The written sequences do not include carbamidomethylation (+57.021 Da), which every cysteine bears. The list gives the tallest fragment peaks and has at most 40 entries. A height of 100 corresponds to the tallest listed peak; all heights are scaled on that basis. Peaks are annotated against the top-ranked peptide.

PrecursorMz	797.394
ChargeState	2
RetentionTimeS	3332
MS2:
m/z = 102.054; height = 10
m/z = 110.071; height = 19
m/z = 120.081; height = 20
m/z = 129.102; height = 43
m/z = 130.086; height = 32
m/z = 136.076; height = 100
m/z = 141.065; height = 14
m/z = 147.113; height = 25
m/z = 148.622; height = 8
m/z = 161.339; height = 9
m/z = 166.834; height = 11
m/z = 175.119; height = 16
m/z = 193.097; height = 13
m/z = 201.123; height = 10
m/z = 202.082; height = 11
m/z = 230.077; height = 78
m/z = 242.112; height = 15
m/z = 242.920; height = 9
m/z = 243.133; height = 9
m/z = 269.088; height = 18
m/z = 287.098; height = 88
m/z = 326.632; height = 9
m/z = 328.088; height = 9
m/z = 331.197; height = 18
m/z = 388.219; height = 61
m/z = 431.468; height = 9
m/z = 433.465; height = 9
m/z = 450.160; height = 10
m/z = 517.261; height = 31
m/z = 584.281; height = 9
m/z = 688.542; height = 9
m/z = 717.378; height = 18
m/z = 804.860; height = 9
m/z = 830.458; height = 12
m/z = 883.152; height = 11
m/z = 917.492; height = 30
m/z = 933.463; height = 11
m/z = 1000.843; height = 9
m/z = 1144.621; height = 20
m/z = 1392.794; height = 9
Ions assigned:
- 147.11: y1
- 331.20: y3
- 388.22: y4
- 517.26: y5
- 717.38: y7
- 830.46: y8
- 917.49: y9
- 1144.62: y12
- 230.08: b2
- 287.10: b3
- 450.16: b4
- 129.10: y1-H2O
- 130.09: y1-NH3
- 269.09: b3-H2O
- 202.08: a2
- 201.12: LS internal
- 242.11: GPS internal
- 243.13: IE internal
- 102.05: imm E
- 136.08: imm Y
Call: [+43.0058]-DAGYGGLSLSIEGPSK (0.99)
PTMs: carbamylation on the N-terminus | Intensity explained: 74% | Bonds covered: 10 of 15 | Protein: Filamin-A (FLNA, P21333) | Location: 2074-2089 | Residues the ladder does not order: D1-A2, G5-L7, S10-I11, P14-S15

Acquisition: In terms of species, the sample is from Homo sapiens. Experimental condition: clinical group: histologically normal; time: adult; material: monocytes; extract: basic reversed-phase peptide fractionation; method: basic reversed-phase fractionation, LTQ Orbitrap Velos; fraction: 08. Peptides were generated by digestion with trypsin. How were the ions fragmented? By HCD.